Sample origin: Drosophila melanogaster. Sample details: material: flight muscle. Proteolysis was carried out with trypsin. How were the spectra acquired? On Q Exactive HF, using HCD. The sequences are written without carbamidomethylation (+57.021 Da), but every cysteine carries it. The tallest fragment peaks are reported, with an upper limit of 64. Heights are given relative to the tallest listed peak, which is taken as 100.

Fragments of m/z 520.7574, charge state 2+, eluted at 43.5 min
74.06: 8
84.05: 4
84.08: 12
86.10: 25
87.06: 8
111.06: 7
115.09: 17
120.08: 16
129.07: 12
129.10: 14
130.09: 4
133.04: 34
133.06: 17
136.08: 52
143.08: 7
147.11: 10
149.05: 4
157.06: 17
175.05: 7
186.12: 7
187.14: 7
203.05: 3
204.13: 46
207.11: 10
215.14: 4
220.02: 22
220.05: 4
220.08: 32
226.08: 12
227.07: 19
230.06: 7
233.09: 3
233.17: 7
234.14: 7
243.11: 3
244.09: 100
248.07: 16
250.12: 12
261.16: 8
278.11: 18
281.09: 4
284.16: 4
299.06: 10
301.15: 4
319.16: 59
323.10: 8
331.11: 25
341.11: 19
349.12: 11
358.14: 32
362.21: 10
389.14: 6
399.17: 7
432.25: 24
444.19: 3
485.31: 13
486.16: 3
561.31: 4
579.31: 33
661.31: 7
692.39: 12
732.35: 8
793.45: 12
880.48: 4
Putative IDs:
1. CSTIFIN[Deamidated]GK (confidence 99%)
Modifications: deamidation on N7; Matched intensity: 45%; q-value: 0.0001; Precursor neutral mass: 1039.500 Da; Order not shown by the fragments: none
Fragment matches:
74.06: 8 [immonium T]
84.05: 4 [?]
84.08: 12 [immonium K-NH3]
86.10: 25 [immonium L/I]
87.06: 8 [?]
111.06: 7 [?]
115.09: 17 [?]
120.08: 16 [immonium F]
129.07: 12 [?]
129.10: 14 [y1-H2O]
130.09: 4 [y1-NH3]
133.04: 34 [a1]
133.06: 17 [?]
136.08: 52 [?]
143.08: 7 [?]
147.11: 10 [y1]
149.05: 4 [?]
157.06: 17 [?]
175.05: 7 [?]
186.12: 7 [y2-H2O]
187.14: 7 [?]
203.05: 3 [?]
204.13: 46 [y2]
207.11: 10 [?]
215.14: 4 [?]
220.02: 22 [?]
220.05: 4 [?]
220.08: 32 [a2]
226.08: 12 [?]
227.07: 19 [?]
230.06: 7 [b2-H2O]
233.09: 3 [?]
233.17: 7 [?]
234.14: 7 [?]
243.11: 3 [?]
244.09: 100 [?]
248.07: 16 [b2]
250.12: 12 [?]
261.16: 8 [?]
278.11: 18 [?]
281.09: 4 [?]
284.16: 4 [?]
299.06: 10 [?]
301.15: 4 [y3-H2O]
319.16: 59 [y3]
323.10: 8 [?]
331.11: 25 [b3-H2O]
341.11: 19 [?]
349.12: 11 [b3]
358.14: 32 [?]
362.21: 10 [internal TIF]
389.14: 6 [?]
399.17: 7 [?]
432.25: 24 [y4]
444.19: 3 [b4-H2O]
485.31: 13 [?]
486.16: 3 [?]
561.31: 4 [?]
579.31: 33 [y5]
661.31: 7 [?]
692.39: 12 [y6]
732.35: 8 [?]
793.45: 12 [y7]
880.48: 4 [y8]